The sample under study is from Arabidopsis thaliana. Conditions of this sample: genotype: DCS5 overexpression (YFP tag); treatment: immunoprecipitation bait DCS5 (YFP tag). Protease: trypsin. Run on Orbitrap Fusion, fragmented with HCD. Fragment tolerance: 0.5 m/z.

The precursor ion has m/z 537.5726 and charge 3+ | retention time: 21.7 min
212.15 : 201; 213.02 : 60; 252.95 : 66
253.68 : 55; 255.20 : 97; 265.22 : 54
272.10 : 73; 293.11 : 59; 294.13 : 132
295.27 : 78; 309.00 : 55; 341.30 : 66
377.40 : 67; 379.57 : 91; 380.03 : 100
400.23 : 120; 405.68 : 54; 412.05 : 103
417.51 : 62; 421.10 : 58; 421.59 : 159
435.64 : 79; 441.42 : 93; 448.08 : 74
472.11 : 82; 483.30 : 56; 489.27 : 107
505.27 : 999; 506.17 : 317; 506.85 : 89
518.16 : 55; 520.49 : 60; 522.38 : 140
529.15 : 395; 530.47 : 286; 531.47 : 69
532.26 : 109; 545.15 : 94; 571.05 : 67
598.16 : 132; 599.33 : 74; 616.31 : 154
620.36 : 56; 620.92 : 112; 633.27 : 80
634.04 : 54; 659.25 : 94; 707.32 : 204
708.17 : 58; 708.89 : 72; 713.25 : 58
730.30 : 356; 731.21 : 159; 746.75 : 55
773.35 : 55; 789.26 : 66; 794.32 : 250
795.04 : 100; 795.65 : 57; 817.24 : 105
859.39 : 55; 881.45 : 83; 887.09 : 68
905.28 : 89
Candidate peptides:
1. DRQESNSSSDPNFK | confident
PTMs: none; Precursor mass error: -0.5 ppm; Intensity explained: 52%; Observed mass: 1609.696 Da
Ions assigned: [(505.27, "y(4)"), (529.15, "b(4)"), (730.30, "b(6)"), (506.17, "y(4) isotope"), (794.32, "y(7)"), (707.32, "y(6)"), (731.21, "b(6) isotope"), (616.31, "b(5)"), (294.13, "y(2)"), (400.23, "b(3) or b(7)-H2O^2"), (489.27, "y(9)-H2O^2"), (817.24, "b(7)"), (545.15, "b(10)-NH3^2 or b(10)-H2O^2"), (659.25, "b(12)^2"), (441.42, "y(8)^2"), (881.45, "y(8)"), (272.10, "b(2)"), (713.25, "b(6)-NH3"), (708.17, "y(6) isotope"), (620.36, "y(5)"), (265.22, "b(4)^2")]